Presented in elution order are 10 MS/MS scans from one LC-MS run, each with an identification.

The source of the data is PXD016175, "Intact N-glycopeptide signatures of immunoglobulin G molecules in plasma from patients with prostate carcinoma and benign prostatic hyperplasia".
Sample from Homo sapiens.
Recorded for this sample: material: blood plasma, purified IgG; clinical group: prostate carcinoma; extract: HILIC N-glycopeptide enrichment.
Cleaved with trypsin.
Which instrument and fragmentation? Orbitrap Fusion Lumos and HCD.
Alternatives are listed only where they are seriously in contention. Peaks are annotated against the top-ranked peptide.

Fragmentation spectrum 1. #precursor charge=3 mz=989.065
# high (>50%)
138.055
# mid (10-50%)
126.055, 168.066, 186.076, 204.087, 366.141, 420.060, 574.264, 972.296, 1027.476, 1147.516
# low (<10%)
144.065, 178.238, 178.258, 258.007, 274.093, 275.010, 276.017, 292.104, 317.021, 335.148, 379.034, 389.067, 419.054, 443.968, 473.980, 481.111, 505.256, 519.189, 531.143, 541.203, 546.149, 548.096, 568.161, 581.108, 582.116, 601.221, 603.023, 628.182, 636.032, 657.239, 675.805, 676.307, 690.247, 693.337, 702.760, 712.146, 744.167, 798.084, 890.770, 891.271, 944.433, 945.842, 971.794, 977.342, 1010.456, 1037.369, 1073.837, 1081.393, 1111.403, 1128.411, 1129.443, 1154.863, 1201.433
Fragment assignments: 138.055 -> oxonium HexNAc fragment, 366.141 -> oxonium HexHexNAc, 204.087 -> oxonium HexNAc, 168.066 -> oxonium HexNAc-2H2O, 1147.516 -> Y1, 186.076 -> oxonium HexNAc-H2O, 574.264 -> Y1^2+, 693.337 -> y_6, 144.065 -> oxonium HexNAc fragment, 657.239 -> b_6, 676.307 -> y_6-17, 944.433 -> Y0, 675.805 -> Y2^2+, 505.256 -> y_4
Putative IDs:
* HNSTGC(+57.02)LR plus an N-glycan near 2020 Da; its composition is open, taking the precursor as the M+1 isotope peak [fairly high, 90%]
Neutral mass: 2964.173 Da

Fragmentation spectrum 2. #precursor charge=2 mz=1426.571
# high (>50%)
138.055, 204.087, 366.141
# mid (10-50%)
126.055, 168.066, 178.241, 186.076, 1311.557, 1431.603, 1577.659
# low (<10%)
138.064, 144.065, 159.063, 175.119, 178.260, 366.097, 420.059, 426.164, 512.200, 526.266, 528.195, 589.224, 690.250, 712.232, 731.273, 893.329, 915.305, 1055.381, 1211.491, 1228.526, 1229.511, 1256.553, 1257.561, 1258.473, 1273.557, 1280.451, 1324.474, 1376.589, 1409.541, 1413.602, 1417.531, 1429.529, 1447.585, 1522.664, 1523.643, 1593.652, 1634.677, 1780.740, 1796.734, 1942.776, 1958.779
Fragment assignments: 366.141 -> oxonium HexHexNAc, 138.055 -> oxonium HexNAc fragment, 204.087 -> oxonium HexNAc, 168.066 -> oxonium HexNAc-2H2O, 186.076 -> oxonium HexNAc-H2O, 528.195 -> oxonium Hex2HexNAc, 144.065 -> oxonium HexNAc fragment, 512.200 -> oxonium HexHexNAcFuc, 1376.589 -> Y1, 175.119 -> y_1, 1522.664 -> Y1+Fuc, 526.266 -> y_4
Putative IDs:
* EEQFNSTYR with an N-glycan of about 1679 Da, composition not settled [fairly high, 90%]
Neutral mass: 2851.127 Da

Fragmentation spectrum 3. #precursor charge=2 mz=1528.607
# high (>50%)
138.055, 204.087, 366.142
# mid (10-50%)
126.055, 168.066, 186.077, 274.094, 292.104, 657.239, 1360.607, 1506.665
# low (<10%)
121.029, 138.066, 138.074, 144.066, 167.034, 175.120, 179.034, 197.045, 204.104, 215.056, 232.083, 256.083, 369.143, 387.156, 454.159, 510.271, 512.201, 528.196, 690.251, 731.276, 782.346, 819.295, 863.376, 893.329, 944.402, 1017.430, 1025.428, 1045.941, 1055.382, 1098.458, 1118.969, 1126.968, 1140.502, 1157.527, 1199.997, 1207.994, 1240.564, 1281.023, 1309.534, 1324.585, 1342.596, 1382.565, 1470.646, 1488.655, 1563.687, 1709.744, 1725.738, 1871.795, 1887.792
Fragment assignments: 366.142 -> oxonium HexHexNAc, 204.087 -> oxonium HexNAc, 138.055 -> oxonium HexNAc fragment, 168.066 -> oxonium HexNAc-2H2O, 274.094 -> oxonium NeuAc-H2O, 657.239 -> oxonium HexHexNAcNeuAc, 1360.607 -> Y1, 186.077 -> oxonium HexNAc-H2O, 1506.665 -> Y1+Fuc, 292.104 -> oxonium NeuAc, 528.196 -> oxonium Hex2HexNAc, 144.066 -> oxonium HexNAc fragment, 1709.744 -> Y2+Fuc, 1563.687 -> Y2, 1887.792 -> Y4, 1157.527 -> Y0, 1725.738 -> Y3, 944.402 -> Y4^2+, 369.143 -> b_3-18, 175.120 -> y_1, 512.201 -> oxonium HexHexNAcFuc, 1025.428 -> Y5^2+, 863.376 -> Y3^2+, 510.271 -> y_4, 387.156 -> b_3, 782.346 -> Y2^2+
Putative IDs:
* EEQFN(+1897.68)STFR with an M+1 precursor [fairly high, 90%]
Monoisotopic mass: 3054.1970 Da; Bond coverage: 3 of 8; Neutral mass: 3055.199 Da (M+1 peak); Residues whose order the peaks leave open: E1-Q3, F4-N5, S6-F8

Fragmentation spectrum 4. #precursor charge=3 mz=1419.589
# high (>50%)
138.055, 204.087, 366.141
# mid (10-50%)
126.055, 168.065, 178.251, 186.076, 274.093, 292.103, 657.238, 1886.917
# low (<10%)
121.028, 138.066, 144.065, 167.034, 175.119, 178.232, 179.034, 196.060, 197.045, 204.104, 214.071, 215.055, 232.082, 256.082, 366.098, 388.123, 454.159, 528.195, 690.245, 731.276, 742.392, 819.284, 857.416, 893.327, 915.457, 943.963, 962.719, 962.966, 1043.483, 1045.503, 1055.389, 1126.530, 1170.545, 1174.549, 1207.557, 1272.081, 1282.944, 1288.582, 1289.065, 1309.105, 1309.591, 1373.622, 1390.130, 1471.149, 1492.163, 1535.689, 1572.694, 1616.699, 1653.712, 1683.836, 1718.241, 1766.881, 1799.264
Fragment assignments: 366.141 -> oxonium HexHexNAc, 138.055 -> oxonium HexNAc fragment, 204.087 -> oxonium HexNAc, 168.065 -> oxonium HexNAc-2H2O, 274.093 -> oxonium NeuAc-H2O, 657.238 -> oxonium HexHexNAcNeuAc, 186.076 -> oxonium HexNAc-H2O, 292.103 -> oxonium NeuAc, 1886.917 -> Y1, 528.195 -> oxonium Hex2HexNAc, 144.065 -> oxonium HexNAc fragment, 742.392 -> y_5, 943.963 -> Y1^2+, 1043.483 -> y_8, 1207.557 -> Y4^2+, 1683.836 -> Y0, 1126.530 -> Y3^2+, 1045.503 -> Y2^2+, 175.119 -> y_1, 857.416 -> y_6, 1288.582 -> Y5^2+
Putative IDs:
* LANLTQGEDQYYLR, glycosylated (about 2571 Da of glycan, composition uncertain), taking the precursor as the M+2 isotope peak [fairly high, 90%]
Neutral mass: 4255.745 Da

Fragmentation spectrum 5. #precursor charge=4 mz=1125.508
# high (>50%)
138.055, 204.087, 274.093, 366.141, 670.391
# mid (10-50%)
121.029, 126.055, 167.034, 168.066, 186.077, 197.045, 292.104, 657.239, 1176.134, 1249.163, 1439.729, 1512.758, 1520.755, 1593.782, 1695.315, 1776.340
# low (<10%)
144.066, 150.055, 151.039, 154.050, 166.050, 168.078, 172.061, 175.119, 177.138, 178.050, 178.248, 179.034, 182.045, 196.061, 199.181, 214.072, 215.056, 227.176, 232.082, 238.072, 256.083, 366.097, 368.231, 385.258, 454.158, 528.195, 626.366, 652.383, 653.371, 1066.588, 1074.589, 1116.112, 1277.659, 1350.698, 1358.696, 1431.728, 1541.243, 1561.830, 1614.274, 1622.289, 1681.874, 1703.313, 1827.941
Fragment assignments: 138.055 -> oxonium HexNAc fragment, 204.087 -> oxonium HexNAc, 366.141 -> oxonium HexHexNAc, 274.093 -> oxonium NeuAc-H2O, 670.391 -> y_6, 168.066 -> oxonium HexNAc-2H2O, 292.104 -> oxonium NeuAc, 657.239 -> oxonium HexHexNAcNeuAc, 186.077 -> oxonium HexNAc-H2O, 1249.163 -> Y1+Fuc^2+, 1176.134 -> Y1^2+, 1520.755 -> Y5^2+, 1439.729 -> Y4^2+, 144.066 -> oxonium HexNAc fragment, 1350.698 -> Y2+Fuc^2+, 227.176 -> b_2, 1358.696 -> Y3^2+, 199.181 -> a_2, 1277.659 -> Y2^2+, 528.195 -> oxonium Hex2HexNAc, 368.231 -> y_3-17, 653.371 -> y_6-17, 175.119 -> y_1, 652.383 -> y_6-18, 1074.589 -> Y0^2+, 385.258 -> y_3
Putative IDs:
* IIVPLNNREN(+2350.83)ISDPTSPLR [fairly high, 90%]
Monoisotopic mass: 4498.0002 Da; Bond coverage: 4 of 18; Neutral mass: 4498.003 Da; Residues whose order the peaks leave open: V3-D13, P14-S16, P17-L18

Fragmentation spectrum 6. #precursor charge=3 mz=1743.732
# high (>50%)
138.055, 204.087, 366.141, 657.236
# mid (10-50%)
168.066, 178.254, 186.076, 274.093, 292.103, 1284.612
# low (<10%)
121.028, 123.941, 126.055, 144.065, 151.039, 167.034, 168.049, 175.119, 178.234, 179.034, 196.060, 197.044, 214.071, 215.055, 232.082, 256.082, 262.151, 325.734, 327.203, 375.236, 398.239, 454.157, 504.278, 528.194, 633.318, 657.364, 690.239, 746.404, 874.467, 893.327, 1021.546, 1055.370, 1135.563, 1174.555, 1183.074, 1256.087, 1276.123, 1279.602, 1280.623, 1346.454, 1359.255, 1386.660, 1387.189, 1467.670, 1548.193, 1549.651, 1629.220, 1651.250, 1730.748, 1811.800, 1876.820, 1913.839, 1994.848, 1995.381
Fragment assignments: 366.141 -> oxonium HexHexNAc, 204.087 -> oxonium HexNAc, 138.055 -> oxonium HexNAc fragment, 168.066 -> oxonium HexNAc-2H2O, 186.076 -> oxonium HexNAc-H2O, 1284.612 -> Y1^2+, 528.194 -> oxonium Hex2HexNAc, 144.065 -> oxonium HexNAc fragment, 1183.074 -> Y0^2+, 746.404 -> y_6, 504.278 -> y_4, 1548.193 -> Y4^2+, 633.318 -> y_5, 375.236 -> y_3, 874.467 -> y_7, 327.203 -> b_4, 1135.563 -> y_9, 262.151 -> y_2, 175.119 -> y_1, 1629.220 -> Y5^2+, 398.239 -> b_5
Putative IDs:
* AALAAFNAQNNGSNFQLEEISR with an N-glycan of about 2864 Da, composition not settled [fairly high, 90%]
Neutral mass: 5228.174 Da

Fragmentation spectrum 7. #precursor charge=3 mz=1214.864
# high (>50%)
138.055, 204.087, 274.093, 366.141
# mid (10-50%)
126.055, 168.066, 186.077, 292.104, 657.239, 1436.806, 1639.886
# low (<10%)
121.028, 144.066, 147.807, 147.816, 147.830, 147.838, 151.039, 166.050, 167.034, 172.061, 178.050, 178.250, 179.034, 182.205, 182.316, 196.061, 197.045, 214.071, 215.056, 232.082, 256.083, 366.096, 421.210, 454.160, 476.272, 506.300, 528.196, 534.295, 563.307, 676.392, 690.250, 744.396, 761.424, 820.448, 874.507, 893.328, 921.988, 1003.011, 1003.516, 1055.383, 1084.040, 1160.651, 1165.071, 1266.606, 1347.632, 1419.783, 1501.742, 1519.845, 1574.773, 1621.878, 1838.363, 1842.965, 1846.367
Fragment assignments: 204.087 -> oxonium HexNAc, 366.141 -> oxonium HexHexNAc, 138.055 -> oxonium HexNAc fragment, 274.093 -> oxonium NeuAc-H2O, 168.066 -> oxonium HexNAc-2H2O, 1639.886 -> Y1, 657.239 -> oxonium HexHexNAcNeuAc, 292.104 -> oxonium NeuAc, 186.077 -> oxonium HexNAc-H2O, 1436.806 -> Y0, 528.196 -> oxonium Hex2HexNAc, 144.066 -> oxonium HexNAc fragment, 1842.965 -> Y2, 1084.040 -> Y4^2+, 820.448 -> Y1^2+, 1003.516 -> Y3^2+ isotope, 563.307 -> y_5, 676.392 -> y_6, 874.507 -> b_8, 744.396 -> b_7-17, 1165.071 -> Y5^2+, 506.300 -> a_5, 1003.011 -> Y3^2+, 534.295 -> b_5, 921.988 -> Y2^2+, 761.424 -> b_7, 421.210 -> b_4, 476.272 -> y_4, 1160.651 -> y_11
Putative IDs:
* IYSGILN(+2204.77)LSDITK with an M+1 precursor [fairly high, 90%]
Monoisotopic mass: 3640.5647 Da; Bond coverage: 6 of 12; Neutral mass: 3641.570 Da (M+1 peak); Residues whose order the peaks leave open: I1-Y2, S3-G4, L6-N7, D10-K13

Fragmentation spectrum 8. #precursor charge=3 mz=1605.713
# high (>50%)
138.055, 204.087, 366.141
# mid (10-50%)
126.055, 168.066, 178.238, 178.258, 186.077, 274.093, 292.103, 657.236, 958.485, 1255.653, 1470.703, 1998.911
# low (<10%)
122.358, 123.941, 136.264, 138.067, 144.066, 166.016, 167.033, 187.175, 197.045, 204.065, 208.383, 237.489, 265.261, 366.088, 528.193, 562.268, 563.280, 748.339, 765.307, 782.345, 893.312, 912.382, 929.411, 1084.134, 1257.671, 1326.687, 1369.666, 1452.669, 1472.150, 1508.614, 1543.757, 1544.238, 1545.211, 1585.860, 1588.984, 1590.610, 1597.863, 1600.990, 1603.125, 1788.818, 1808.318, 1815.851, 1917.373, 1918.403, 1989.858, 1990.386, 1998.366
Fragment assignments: 366.141 -> oxonium HexHexNAc, 138.055 -> oxonium HexNAc fragment, 204.087 -> oxonium HexNAc, 168.066 -> oxonium HexNAc-2H2O, 1255.653 -> y_11, 958.485 -> y_8, 186.077 -> oxonium HexNAc-H2O, 1470.703 -> Y1^2+, 929.411 -> b_8, 1326.687 -> y_12, 528.193 -> oxonium Hex2HexNAc, 562.268 -> y_5, 1543.757 -> Y1+Fuc^2+, 144.066 -> oxonium HexNAc fragment, 782.345 -> b_7, 748.339 -> y_6, 912.382 -> b_8-17, 1597.863 -> y_15, 765.307 -> b_7-17
Putative IDs:
* NPNNDQVFPNGTLAPSIPIWGGSWR carrying about 2077 Da of N-glycan of unsettled composition, taking the precursor as the M+1 isotope peak [fairly high, 90%]
Neutral mass: 4814.117 Da

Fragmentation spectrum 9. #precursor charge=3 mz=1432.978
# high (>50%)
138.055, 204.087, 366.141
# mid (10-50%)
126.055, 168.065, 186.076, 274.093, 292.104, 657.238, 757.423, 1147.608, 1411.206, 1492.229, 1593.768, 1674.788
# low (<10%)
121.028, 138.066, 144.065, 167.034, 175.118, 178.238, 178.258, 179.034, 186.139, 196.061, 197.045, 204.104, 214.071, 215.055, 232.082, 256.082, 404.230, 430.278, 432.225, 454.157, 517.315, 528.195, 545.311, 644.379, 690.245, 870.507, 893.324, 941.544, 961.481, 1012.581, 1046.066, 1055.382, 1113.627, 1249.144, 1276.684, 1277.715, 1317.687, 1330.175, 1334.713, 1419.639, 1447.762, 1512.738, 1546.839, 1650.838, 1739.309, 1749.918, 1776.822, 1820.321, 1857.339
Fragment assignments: 204.087 -> oxonium HexNAc, 366.141 -> oxonium HexHexNAc, 138.055 -> oxonium HexNAc fragment, 168.065 -> oxonium HexNAc-2H2O, 274.093 -> oxonium NeuAc-H2O, 657.238 -> oxonium HexHexNAcNeuAc, 757.423 -> y_7, 186.076 -> oxonium HexNAc-H2O, 1147.608 -> Y1^2+, 292.104 -> oxonium NeuAc, 1411.206 -> Y4^2+, 1492.229 -> Y5^2+, 870.507 -> y_8, 1113.627 -> y_11, 941.544 -> y_9, 528.195 -> oxonium Hex2HexNAc, 144.065 -> oxonium HexNAc fragment, 1046.066 -> Y0^2+, 1012.581 -> y_10, 1249.144 -> Y2^2+, 1276.684 -> y_12, 1330.175 -> Y3^2+, 430.278 -> y_4, 1447.762 -> y_14, 1546.839 -> y_15, 1334.713 -> b_14, 545.311 -> b_6, 517.315 -> a_6, 644.379 -> b_7, 961.481 -> b_10-17, 404.230 -> a_5, 175.118 -> y_1, 432.225 -> b_5, 1317.687 -> b_14-17
Putative IDs:
* GFGVAIVGN(+2204.77)YTAALPTEAALR with an M+1 precursor [fairly high, 90%]
Monoisotopic mass: 4294.8885 Da; Bond coverage: 11 of 20; Neutral mass: 4295.912 Da (M+1 peak); Residues whose order the peaks leave open: G1-A5, G8-N9, P15-E17, A18-L20

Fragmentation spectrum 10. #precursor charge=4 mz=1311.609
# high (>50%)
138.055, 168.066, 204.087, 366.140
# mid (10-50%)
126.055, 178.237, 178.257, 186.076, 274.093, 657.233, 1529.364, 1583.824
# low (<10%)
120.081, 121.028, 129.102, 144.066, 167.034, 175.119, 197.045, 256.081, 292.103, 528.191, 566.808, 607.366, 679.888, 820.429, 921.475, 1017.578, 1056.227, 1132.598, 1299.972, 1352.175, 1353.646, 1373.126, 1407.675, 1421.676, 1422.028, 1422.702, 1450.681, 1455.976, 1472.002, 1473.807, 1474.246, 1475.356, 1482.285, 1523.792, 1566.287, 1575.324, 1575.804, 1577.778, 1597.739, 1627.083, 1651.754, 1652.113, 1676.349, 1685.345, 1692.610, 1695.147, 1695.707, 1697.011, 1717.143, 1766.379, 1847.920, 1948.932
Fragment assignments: 138.055 -> oxonium HexNAc fragment, 366.140 -> oxonium HexHexNAc, 204.087 -> oxonium HexNAc, 168.066 -> oxonium HexNAc-2H2O, 1583.824 -> Y1^2+, 274.093 -> oxonium NeuAc-H2O, 186.076 -> oxonium HexNAc-H2O, 657.233 -> oxonium HexHexNAcNeuAc, 292.103 -> oxonium NeuAc, 1132.598 -> b_10, 144.066 -> oxonium HexNAc fragment, 528.191 -> oxonium Hex2HexNAc, 1056.227 -> Y1^3+, 1482.285 -> Y0^2+, 921.475 -> y_8, 607.366 -> b_5, 820.429 -> y_7, 679.888 -> b_12^2+, 175.119 -> y_1, 1766.379 -> Y3^2+, 566.808 -> b_10^2+, 1017.578 -> b_9
Putative IDs:
* LSLHRPALEDLLLGSEAN(+2278.81)LTC(+57.02)TLTGLR with an M+1 precursor [fairly high, 90%]
Monoisotopic mass: 5241.4002 Da; Bond coverage: 7 of 26; Neutral mass: 5242.407 Da (M+1 peak); Residues whose order the peaks leave open: L1-R5, P6-E9, L13-L19, C21-L26